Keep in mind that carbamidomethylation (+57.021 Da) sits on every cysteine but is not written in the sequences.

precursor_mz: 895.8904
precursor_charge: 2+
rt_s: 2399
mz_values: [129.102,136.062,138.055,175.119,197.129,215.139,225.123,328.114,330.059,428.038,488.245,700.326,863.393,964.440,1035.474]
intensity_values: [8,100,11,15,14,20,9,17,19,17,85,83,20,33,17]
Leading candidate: ELEGPDDATYPDSPER - 90%
Modifications: none | Mass error: +1.1 ppm | Backbone bonds with an ion: 6 of 15 | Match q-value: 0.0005 | Measured neutral mass: 1789.766 Da
Matched peaks: 175.119 -> y1, 488.245 -> y4, 700.326 -> y6, 863.393 -> y7, 964.440 -> y8, 1035.474 -> y9, 225.123 -> b2-H2O, 215.139 -> a2, 328.114 -> int PDD

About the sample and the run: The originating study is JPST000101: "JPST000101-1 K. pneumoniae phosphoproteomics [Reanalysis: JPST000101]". The biological material was derived from Klebsiella pneumoniae. Sample conditions: extract: phosphopeptide enrichment. enzyme=trypsin. Spectrometer: TripleTOF 5600.